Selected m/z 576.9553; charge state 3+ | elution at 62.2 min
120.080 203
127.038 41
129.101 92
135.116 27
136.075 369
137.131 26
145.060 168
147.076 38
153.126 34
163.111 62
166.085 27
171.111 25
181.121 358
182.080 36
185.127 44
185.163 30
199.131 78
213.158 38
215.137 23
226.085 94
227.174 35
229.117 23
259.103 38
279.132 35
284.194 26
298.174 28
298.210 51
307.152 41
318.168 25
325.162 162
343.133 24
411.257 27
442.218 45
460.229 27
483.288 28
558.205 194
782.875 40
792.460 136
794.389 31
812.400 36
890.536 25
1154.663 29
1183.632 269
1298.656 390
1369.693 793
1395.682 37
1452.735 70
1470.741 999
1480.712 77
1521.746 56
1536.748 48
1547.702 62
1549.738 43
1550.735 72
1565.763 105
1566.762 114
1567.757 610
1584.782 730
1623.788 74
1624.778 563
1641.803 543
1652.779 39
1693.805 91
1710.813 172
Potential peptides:
1. SGNTADLYDRRIMAF-(amid) [good, 95%]
Formula: C74H117N23O23S | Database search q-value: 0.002 | Protein: Neuropeptide-Like Protein (nlp-13, O44540) | Taxon: Caenorhabditis elegans | Order not fixed by the main ion series: L7-D9, R10-A14
Peak annotations:
120.080	Imm-F
136.075	Imm-Y
145.060	b2
229.117	int DL
259.103	b3
782.875	b14 2+
792.460	y6
812.400	y14-H2O 2+
1183.632	y9
1298.656	y10
1369.693	y11
1452.735	y12-H2O
1470.741	y12
1547.702	b14-NH3
1566.762	y13-H2O
1567.757	y13-NH3
1584.782	y13
1623.788	y14-H2O
1624.778	y14-NH3
1641.803	y14

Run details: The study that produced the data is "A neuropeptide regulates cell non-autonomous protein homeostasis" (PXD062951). The sample was taken from Caenorhabditis elegans. Sample conditions: material: whole worms (adult hermaphrodites); time: day 2 of adulthood; medium: liquid culture with E. coli OP50; extract: methanol/water/acetic acid peptide extract, delipidated, size-excluded, C18 desalted. These peptides were analyzed without prior protease digestion. Measured on Q Exactive.